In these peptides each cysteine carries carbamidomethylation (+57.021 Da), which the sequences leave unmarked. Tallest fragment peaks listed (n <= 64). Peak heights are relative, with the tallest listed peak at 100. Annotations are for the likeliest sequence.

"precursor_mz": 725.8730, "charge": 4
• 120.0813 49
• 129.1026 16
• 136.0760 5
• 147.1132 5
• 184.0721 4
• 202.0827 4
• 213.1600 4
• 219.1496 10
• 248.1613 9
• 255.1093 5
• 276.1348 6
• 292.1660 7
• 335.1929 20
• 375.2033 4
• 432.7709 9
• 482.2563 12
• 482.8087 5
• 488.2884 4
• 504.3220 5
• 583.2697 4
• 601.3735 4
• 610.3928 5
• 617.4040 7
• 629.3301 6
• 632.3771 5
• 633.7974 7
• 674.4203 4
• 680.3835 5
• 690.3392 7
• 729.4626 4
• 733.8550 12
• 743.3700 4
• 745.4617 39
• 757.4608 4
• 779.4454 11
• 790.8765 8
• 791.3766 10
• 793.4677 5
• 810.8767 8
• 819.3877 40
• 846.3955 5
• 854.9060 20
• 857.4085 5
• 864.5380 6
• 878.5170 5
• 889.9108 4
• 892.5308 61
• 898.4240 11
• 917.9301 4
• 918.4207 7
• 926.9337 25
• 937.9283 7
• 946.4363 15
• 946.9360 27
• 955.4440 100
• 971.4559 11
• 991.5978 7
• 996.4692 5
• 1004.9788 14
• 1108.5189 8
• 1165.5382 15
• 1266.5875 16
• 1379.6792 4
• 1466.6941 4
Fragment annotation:
y1 +K 147.1132
y2 +T 248.1613
y3 +S 335.1929
y4 +F 482.2563
y5 +F 629.3301
y6 +N 743.3700
y7 +N 857.4085
y8 +N 971.4559
y9 +H 1108.5189
y10 +G 1165.5382
y10²⁺ 583.2697
y11 +T 1266.5875
y11²⁺ 633.7974
y12 +L 1379.6792
y12²⁺ 690.3392
y13 +S 1466.6941
y13²⁺ 733.8550
y14²⁺ +N 790.8765
y15²⁺ +G 819.3877
y16²⁺ +A 854.9060
y17²⁺ +S 898.4240
y18²⁺ +G 926.9337
y19²⁺ +G 955.4440
y20²⁺ +V 1004.9788
b2 +YK 292.1660
b4 +LV 504.3220
b5 +L 617.4040
b6 +G 674.4203
b7 +A 745.4617
b8 +F 892.5308
b9 +V 991.5978
y1-H2O 129.1026
y15-NH3²⁺ 810.8767
y16-NH3²⁺ 846.3955
y17-NH3²⁺ 889.9108
y18-H2O²⁺ 917.9301
y18-NH3²⁺ 918.4207
y19-H2O²⁺ 946.4363
y19-NH3²⁺ 946.9360
y20-NH3²⁺ 996.4692
a8 864.5380
int(NS-H2O) 184.0721
int(NS) 202.0827
int(LV) 213.1600
int(GAF) 276.1348
int(GAFV) 375.2033
F immonium 120.0813
Y immonium 136.0760
y14²⁺ M+1 791.3766
Suggested sequence: YKLVLGAFVGGSAGNSLTGHNNNFFSTK
Confidence: 99%
Modified residues: none
Molecular formula: C131H198N36O39
Calculated mass: 2899.4617 Da
Share of listed intensity explained: 89%
Protein's organism: Homo sapiens
Measured neutral mass: 2899.463 Da

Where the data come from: The sample comes from Homo sapiens. Enzyme used for proteolysis: trypsin. Fragmentation: HCD.